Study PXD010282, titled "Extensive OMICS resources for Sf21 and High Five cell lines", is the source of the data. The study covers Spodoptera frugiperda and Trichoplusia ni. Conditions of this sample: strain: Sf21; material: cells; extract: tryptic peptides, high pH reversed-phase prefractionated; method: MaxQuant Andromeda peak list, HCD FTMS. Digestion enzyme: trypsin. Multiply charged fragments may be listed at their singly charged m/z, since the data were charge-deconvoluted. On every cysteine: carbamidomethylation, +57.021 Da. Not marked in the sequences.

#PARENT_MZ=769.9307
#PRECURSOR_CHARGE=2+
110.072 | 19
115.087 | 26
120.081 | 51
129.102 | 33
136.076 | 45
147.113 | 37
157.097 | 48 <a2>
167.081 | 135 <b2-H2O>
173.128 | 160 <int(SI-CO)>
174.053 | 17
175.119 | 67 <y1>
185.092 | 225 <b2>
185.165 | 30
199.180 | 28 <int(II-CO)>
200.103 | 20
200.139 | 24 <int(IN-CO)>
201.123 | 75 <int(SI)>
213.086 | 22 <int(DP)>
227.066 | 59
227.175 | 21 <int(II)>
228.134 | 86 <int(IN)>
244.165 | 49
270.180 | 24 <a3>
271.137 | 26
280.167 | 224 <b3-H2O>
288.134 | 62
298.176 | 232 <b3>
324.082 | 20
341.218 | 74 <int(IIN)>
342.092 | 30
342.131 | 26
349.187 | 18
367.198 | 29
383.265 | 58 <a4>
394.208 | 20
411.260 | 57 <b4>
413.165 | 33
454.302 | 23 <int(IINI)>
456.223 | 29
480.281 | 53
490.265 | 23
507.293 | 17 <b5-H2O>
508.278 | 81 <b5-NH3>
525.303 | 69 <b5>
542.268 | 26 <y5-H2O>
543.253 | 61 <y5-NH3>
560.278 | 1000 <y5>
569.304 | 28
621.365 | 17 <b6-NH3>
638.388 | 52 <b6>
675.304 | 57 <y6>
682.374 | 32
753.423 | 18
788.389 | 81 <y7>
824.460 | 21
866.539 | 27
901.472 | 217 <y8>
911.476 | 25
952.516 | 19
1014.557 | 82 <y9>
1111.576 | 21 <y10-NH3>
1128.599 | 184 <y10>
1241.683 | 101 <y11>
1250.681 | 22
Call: PSIINILIDPSSNR
Assignment confidence: confident, 99%
Chemical formula: C67H115N19O22
Calculated mass: 1537.8464 Da
Mass error: +0.3 ppm
Residues whose order the peaks leave open: P1-S2, P10-N13